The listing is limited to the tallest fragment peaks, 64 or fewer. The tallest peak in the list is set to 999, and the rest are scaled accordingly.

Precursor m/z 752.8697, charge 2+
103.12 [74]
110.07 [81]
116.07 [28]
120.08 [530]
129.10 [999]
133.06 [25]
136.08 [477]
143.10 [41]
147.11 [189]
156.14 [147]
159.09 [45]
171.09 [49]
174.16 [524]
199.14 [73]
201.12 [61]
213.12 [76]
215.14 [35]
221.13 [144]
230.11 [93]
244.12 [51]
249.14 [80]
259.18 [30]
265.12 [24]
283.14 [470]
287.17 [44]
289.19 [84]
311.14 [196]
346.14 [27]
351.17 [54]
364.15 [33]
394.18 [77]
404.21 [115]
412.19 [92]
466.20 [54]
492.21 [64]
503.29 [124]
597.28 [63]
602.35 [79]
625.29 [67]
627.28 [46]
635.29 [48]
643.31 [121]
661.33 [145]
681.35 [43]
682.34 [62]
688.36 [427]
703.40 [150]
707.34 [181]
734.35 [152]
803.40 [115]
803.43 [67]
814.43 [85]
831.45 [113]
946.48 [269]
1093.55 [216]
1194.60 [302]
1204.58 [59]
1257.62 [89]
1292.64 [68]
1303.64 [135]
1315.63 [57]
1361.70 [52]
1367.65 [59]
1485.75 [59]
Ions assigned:
  289.19 y(3)
  404.21 y(4)
  503.29 y(5)
  602.35 y(6)
  703.40 y(7)
  831.45 y(8)
  946.48 y(9)
  1093.55 y(10)
  1194.60 y(11)
  311.14 b(2)
  412.19 b(3)
  129.10 y(1)-H2O
  201.12 y(2)-NH3
  814.43 y(8)-NH3
  394.18 b(3)-H2O
  283.14 a(2)
  492.21 internal TFDQ
  120.08 imm. F
  136.08 imm. Y
Peptide call: FYTFDQTVVDAAK (0.99)
PTMs: none | Molecular formula: C70H101N15O22 | Cleavages seen: 9 of 12 | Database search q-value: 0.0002

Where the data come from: Protease used: trypsin.